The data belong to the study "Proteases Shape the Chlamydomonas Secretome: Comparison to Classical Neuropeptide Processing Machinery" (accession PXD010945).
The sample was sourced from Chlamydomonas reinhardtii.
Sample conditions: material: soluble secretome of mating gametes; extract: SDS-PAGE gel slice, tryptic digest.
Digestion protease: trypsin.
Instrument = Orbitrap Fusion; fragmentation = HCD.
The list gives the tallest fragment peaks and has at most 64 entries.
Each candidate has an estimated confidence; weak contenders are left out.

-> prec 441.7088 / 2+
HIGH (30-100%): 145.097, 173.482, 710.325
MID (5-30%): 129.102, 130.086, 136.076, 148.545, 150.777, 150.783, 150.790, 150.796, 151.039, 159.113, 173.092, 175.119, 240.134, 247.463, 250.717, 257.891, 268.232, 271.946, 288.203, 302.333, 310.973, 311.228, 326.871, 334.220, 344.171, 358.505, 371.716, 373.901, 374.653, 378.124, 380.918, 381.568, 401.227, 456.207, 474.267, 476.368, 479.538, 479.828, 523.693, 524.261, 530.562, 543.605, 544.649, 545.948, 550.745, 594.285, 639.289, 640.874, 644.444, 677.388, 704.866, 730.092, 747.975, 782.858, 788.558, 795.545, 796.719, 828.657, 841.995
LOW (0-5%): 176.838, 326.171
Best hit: TAADYWR (prob. 95%)
Mods: none | Theoretical neutral mass: 881.4032 Da | Precursor mass error: -0.1 ppm | Explained intensity: 24% | Bond coverage: 4 of 6 | From protein: Phosphotyrosine protein phosphatase I domain-containing protein (CHLRE_14g632767v5, A0A2K3CYU2) | Species: Chlamydomonas reinhardtii | Observed mass: 881.403 Da | Residues whose order the peaks leave open: T1-A2, Y5-W6
Fragment annotation: 136.076 = imm. Y | 145.097 = a2 | 173.092 = b2 | 175.119 = y1 | 344.171 = y2-17 | 524.261 = y3 | 639.289 = y4 | 710.325 = y5